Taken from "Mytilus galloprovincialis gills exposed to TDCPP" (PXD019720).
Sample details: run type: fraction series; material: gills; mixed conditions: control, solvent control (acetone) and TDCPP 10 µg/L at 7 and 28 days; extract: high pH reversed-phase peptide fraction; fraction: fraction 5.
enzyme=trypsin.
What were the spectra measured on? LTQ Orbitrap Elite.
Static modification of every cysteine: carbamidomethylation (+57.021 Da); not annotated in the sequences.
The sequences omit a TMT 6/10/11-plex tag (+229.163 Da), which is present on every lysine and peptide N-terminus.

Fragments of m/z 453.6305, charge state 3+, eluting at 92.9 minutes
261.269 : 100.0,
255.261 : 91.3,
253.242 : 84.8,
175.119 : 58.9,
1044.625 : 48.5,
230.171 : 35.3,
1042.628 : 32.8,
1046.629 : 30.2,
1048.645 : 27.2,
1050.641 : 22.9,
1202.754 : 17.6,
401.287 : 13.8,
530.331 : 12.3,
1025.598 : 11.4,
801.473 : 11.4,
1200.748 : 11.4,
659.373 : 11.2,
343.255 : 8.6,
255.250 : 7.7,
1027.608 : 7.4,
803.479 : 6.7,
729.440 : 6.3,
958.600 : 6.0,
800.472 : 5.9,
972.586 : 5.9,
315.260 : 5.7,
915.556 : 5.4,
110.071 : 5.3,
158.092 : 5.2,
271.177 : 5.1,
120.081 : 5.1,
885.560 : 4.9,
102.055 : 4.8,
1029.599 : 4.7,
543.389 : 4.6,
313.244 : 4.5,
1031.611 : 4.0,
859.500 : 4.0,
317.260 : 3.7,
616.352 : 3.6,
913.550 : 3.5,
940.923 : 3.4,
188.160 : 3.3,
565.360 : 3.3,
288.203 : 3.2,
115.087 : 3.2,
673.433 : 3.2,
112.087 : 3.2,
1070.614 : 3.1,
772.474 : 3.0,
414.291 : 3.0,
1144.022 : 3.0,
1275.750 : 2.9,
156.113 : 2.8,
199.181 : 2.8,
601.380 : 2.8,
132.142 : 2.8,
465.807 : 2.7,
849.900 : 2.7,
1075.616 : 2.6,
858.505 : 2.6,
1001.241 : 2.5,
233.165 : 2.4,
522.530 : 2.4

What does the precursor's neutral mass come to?
In daltons, 1357.870, from (m/z − 1.00728) × 3.

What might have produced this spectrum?
LKEELIR
Conf.: firm, 98%

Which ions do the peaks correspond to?
- 102.055: Imm-E
- 112.087: Imm-R-NH3
- 158.092: y1-NH3
- 175.119: y1
- 230.171: tag ion
- 271.177: y2-NH3
- 288.203: y2
- 315.260: a1
- 343.255: b1
- 401.287: y3
- 530.331: y4
- 659.373: y5
- 958.600: b4

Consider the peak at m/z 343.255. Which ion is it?
The m/z 343.255 peak is b1, meaning the first residue (L), charge 1+.

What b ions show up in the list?
b1 and b4.

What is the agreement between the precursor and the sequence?
Calculated m/z: 453.6306; error: -0.2 ppm.

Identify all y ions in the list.
y1, y2, y3, y4 and y5.